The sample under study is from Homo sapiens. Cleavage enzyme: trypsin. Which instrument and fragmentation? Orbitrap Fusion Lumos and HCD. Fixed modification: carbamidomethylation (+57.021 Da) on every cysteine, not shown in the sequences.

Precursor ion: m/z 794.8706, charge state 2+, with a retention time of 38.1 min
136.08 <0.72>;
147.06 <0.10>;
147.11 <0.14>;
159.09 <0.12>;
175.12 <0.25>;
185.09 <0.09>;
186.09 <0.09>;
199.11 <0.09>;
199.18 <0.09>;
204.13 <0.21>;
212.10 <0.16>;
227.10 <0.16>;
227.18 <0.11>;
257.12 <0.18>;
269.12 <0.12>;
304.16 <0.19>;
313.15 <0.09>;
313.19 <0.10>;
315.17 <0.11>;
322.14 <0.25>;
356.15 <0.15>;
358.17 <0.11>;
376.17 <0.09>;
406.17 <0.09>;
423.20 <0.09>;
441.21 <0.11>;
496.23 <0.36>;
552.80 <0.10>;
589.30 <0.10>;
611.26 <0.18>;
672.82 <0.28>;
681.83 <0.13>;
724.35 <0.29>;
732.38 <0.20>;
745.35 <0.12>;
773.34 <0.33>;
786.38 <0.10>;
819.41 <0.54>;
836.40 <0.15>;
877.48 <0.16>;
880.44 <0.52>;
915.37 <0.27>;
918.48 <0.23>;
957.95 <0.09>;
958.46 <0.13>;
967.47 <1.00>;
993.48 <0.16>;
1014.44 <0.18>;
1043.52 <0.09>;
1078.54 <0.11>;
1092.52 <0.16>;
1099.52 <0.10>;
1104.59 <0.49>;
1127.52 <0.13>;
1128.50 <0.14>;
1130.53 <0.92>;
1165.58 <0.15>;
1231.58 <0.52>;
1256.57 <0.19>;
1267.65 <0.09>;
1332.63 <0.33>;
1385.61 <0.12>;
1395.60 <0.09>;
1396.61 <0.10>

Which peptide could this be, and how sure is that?
* RMYSFDDVLEEGK (99%)

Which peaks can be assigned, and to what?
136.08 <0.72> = imm(Y);
147.06 <0.10> = none;
147.11 <0.14> = y1+;
159.09 <0.12> = none;
175.12 <0.25> = none;
185.09 <0.09> = none;
186.09 <0.09> = none;
199.11 <0.09> = none;
199.18 <0.09> = none;
204.13 <0.21> = y2+;
212.10 <0.16> = none;
227.10 <0.16> = none;
227.18 <0.11> = none;
257.12 <0.18> = none;
269.12 <0.12> = none;
304.16 <0.19> = none;
313.15 <0.09> = none;
313.19 <0.10> = none;
315.17 <0.11> = y3-H2O+;
322.14 <0.25> = none;
356.15 <0.15> = none;
358.17 <0.11> = none;
376.17 <0.09> = none;
406.17 <0.09> = none;
423.20 <0.09> = none;
441.21 <0.11> = none;
496.23 <0.36> = none;
552.80 <0.10> = none;
589.30 <0.10> = none;
611.26 <0.18> = none;
672.82 <0.28> = none;
681.83 <0.13> = none;
724.35 <0.29> = none;
732.38 <0.20> = none;
745.35 <0.12> = none;
773.34 <0.33> = none;
786.38 <0.10> = none;
819.41 <0.54> = none;
836.40 <0.15> = none;
877.48 <0.16> = none;
880.44 <0.52> = none;
915.37 <0.27> = b7+;
918.48 <0.23> = none;
957.95 <0.09> = none;
958.46 <0.13> = none;
967.47 <1.00> = none;
993.48 <0.16> = none;
1014.44 <0.18> = b8+;
1043.52 <0.09> = none;
1078.54 <0.11> = none;
1092.52 <0.16> = none;
1099.52 <0.10> = none;
1104.59 <0.49> = none;
1127.52 <0.13> = b9+;
1128.50 <0.14> = none;
1130.53 <0.92> = none;
1165.58 <0.15> = none;
1231.58 <0.52> = none;
1256.57 <0.19> = b10+;
1267.65 <0.09> = none;
1332.63 <0.33> = none;
1385.61 <0.12> = b11+;
1395.60 <0.09> = none;
1396.61 <0.10> = none

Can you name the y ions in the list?
y1 and y2.

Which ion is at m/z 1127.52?
Assignment for m/z 1127.52: b9+, i.e. the first 9 residues (RMYSFDDVL), charge 1+.